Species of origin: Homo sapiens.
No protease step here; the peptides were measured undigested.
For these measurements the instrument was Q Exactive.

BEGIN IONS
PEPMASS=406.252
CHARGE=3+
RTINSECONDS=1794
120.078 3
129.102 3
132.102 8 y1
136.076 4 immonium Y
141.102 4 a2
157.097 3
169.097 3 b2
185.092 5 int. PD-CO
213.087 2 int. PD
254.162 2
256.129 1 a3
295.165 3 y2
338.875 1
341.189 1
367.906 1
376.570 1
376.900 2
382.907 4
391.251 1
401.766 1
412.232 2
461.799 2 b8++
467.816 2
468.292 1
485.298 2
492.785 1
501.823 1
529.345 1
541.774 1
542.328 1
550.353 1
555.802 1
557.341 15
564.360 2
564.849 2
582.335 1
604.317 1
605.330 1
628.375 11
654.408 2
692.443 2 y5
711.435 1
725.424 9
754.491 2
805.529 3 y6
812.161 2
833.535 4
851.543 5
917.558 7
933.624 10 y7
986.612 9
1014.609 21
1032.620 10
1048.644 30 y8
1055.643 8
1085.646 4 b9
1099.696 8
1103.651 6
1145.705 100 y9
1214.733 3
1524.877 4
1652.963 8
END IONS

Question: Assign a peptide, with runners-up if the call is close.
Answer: APDKIRKLYL
Assignment confidence: almost certain

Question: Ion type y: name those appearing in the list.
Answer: y1, y2, y5, y6, y7, y8 and y9.

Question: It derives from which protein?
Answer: Lysophosphatidic acid phosphatase type 6 (ACP6, Q9NPH0), residues 321 to 330.

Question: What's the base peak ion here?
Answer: m/z 1145.705 is labelled y9, which refers to the last 9 residues (PDKIRKLYL), charge 1+.

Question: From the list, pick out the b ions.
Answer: b2, b8 and b9.